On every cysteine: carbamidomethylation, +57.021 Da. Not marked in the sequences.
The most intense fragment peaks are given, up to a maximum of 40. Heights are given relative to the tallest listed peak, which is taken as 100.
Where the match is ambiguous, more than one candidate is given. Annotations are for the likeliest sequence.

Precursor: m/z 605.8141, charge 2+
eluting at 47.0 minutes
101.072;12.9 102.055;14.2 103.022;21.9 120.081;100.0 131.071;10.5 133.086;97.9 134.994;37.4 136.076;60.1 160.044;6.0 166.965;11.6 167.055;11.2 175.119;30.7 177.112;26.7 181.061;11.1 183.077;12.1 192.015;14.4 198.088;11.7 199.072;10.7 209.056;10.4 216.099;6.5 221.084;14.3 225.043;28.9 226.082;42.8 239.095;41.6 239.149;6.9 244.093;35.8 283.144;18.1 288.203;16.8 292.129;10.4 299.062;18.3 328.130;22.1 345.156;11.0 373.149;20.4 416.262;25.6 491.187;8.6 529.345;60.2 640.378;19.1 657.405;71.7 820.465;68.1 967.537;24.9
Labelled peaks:
* 101.072 = Imm-Q
* 102.055 = a(1)
* 120.081 = Imm-F
* 136.076 = Imm-Y
* 175.119 = y(1)
* 216.099 = a(2)
* 226.082 = b(2)-H2O
* 244.093 = b(2)
* 288.203 = y(2)
* 292.129 = internal YQ
* 373.149 = b(3)-H2O
* 416.262 = y(3)
* 529.345 = y(4)
* 640.378 = y(5)-NH3
* 657.405 = y(5)
* 820.465 = y(6)
* 967.537 = y(7)
Top candidate: ENFYQLQLR
Assignment confidence: 0.99
Modified residues: none; Monoisotopic mass: 1209.6142 Da; Precursor error: -0.5 ppm; Explained intensity: 57%; Backbone bonds with an ion: 7 of 8; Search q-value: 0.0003; From protein: Probable helicase senataxin (Setx, A2AKX3); Organism: Mus musculus

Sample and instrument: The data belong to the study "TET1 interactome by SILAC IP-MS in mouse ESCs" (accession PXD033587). Organism(s): Mus musculus. Sample details: material: embryonic stem cells; silac mix: Tet1 FLAG IP (light) vs empty vector IP (heavy). The proteins underwent trypsin digestion. These are HCD spectra acquired on LTQ Orbitrap Velos.